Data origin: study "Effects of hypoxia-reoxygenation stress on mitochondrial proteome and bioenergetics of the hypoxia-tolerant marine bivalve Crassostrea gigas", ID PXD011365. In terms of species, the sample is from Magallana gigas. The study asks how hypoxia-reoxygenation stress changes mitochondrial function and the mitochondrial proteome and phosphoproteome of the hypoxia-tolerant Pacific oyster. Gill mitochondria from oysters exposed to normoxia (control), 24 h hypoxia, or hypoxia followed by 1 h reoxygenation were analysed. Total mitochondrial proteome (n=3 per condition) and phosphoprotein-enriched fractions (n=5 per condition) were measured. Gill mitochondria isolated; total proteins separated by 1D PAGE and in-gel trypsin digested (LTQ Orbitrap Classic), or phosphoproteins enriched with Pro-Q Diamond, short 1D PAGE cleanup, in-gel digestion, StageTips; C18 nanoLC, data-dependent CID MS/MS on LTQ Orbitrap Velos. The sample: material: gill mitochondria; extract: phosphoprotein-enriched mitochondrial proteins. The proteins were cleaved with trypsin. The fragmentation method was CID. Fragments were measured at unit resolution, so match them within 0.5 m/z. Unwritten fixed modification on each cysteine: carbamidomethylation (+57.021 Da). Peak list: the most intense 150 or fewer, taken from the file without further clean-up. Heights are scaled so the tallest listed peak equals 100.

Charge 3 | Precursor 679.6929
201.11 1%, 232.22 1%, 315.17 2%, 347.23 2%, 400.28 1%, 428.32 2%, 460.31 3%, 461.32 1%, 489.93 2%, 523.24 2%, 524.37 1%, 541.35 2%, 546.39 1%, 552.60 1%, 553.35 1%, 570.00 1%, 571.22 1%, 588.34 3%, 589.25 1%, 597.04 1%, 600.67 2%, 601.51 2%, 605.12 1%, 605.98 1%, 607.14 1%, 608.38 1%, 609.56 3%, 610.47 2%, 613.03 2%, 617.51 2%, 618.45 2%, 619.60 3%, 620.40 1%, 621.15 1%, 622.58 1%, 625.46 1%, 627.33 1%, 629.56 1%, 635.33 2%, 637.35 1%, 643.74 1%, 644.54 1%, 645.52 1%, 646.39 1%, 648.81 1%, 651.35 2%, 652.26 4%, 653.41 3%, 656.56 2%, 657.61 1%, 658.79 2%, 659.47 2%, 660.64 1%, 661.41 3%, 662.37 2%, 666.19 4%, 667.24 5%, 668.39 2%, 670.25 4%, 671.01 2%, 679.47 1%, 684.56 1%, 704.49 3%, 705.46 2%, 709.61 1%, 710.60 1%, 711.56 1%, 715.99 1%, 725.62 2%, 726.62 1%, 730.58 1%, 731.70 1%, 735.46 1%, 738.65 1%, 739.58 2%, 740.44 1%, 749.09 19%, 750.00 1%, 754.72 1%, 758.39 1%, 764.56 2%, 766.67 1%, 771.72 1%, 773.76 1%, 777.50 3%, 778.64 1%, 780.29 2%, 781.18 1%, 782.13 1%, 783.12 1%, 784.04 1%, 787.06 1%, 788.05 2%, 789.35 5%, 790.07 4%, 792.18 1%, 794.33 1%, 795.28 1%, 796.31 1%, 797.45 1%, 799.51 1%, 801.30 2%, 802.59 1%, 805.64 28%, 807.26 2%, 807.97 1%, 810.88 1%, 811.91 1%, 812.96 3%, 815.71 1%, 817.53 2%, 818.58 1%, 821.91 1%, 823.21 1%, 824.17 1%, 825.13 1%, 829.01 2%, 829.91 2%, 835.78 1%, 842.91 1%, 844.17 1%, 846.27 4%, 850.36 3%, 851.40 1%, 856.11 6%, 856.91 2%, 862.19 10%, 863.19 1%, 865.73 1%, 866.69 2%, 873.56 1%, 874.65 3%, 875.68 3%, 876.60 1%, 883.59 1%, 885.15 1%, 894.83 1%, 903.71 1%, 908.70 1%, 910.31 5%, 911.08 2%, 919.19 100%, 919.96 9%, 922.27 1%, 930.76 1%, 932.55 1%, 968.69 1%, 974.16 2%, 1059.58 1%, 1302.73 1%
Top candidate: TVNLIEEFIKDFQLN[Deamidated]GR, strong, 95%
Modifications: deamidation on N15
Share of listed intensity explained: 47%
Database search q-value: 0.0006
Observed mass: 2036.057 Da
Order taken from the database: T1-V2, E7-I9, D11-F12, N15-R17
Annotation:
919.19	y15++
805.64	y13++
749.09	y12++
862.19	y14++
789.35	b13++
670.25	b6+
846.27	b14++
460.31	y4+
850.36	y7+
588.34	y5+
428.32	b4+
315.17	b3+
489.93	y8++
851.40	y7+ 13C
461.32	y4+ 13C
589.25	y5+ 13C